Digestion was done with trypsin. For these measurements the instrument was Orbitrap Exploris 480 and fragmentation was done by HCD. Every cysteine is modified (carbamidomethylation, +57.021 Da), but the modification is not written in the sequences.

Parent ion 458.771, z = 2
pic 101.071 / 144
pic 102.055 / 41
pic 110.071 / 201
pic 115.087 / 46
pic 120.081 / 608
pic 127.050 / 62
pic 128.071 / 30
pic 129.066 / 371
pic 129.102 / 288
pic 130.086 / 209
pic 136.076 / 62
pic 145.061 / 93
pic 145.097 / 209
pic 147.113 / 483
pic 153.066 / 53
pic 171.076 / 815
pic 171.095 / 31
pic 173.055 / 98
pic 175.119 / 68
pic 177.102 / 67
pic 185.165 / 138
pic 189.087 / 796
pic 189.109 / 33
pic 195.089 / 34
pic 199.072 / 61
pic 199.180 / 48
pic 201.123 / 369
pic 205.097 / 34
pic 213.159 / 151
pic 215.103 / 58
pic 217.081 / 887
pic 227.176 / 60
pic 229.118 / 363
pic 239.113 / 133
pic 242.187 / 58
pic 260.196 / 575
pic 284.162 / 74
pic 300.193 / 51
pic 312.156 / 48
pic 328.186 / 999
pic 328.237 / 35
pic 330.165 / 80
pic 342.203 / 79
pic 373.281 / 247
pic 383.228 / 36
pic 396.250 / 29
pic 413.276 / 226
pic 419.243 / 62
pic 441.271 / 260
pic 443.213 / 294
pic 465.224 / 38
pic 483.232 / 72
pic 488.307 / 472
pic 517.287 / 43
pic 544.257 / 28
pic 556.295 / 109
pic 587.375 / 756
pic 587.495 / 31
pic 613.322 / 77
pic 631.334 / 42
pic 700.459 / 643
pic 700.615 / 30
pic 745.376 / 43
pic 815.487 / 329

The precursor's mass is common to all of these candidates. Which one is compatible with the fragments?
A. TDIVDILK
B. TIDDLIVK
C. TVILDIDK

Answer A: TDIVDILK. In terms of matched b and y ions, the counts are 10 for A, 4 for B and 3 for C.

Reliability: very high, 99%
Identified fragments: [(129.102, "y1-H2O"), (130.086, "y1-NH3"), (147.113, "y1"), (185.165, "int(IV-CO)"), (189.087, "a2"), (199.072, "b2-H2O"), (199.180, "int(IL-CO)"), (201.123, "int(DI-CO)"), (213.159, "int(IV)"), (215.103, "int(VD)"), (217.081, "b2"), (227.176, "int(IL)"), (229.118, "int(DI)"), (242.187, "y2-H2O"), (260.196, "y2"), (312.156, "b3-H2O"), (328.186, "int(DIV)"), (330.165, "b3"), (342.203, "int(DIL)"), (373.281, "y3"), (441.271, "int(IVDI)"), (443.213, "int(DIVD)"), (488.307, "y4"), (544.257, "b5"), (587.375, "y5"), (700.459, "y6"), (815.487, "y7")]